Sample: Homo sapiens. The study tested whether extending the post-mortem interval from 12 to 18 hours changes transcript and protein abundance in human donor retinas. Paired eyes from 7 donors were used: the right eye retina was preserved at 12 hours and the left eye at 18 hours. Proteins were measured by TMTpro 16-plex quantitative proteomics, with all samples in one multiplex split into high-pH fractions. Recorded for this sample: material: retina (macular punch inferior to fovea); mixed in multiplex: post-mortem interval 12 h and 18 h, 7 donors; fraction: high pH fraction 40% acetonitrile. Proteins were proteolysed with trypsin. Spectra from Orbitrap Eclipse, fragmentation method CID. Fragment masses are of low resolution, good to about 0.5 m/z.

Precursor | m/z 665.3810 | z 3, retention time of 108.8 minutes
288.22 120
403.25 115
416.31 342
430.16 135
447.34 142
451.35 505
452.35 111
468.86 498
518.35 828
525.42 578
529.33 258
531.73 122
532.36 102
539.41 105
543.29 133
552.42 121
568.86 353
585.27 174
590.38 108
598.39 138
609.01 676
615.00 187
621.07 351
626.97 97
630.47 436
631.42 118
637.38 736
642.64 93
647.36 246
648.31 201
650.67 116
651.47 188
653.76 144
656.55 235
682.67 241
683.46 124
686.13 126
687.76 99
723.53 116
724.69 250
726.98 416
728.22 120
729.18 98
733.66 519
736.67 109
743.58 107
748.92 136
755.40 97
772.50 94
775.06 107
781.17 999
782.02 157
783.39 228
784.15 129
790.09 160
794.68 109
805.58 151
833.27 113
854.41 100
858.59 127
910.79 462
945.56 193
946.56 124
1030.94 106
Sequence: [TMTpro]-ATLSQMLSDLTLQLR
Reliability: 90%
Modified residues: a TMTpro tag on the N-terminus
Elemental formula: C80[13C]7H153N21[15N]2O27S
Mass error: +0.5 ppm
Bond coverage: 10 of 14
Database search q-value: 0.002
Order not shown by the fragments: A1-L3, S4-Q5, M6-L7
Peak identities: 288.22 y2; 416.31 y3; 430.16 y7²⁺; 525.42 b7²⁺; 529.33 y4; 568.86 b8²⁺; 590.38 b3; 630.47 y5; 631.42 y5 iso1; 733.66 b11²⁺; 743.58 y6; 781.17 b12-H2O²⁺; 790.09 b12²⁺; 805.58 b5; 858.59 y7; 910.79 b14²⁺; 945.56 y8; 946.56 y8 iso1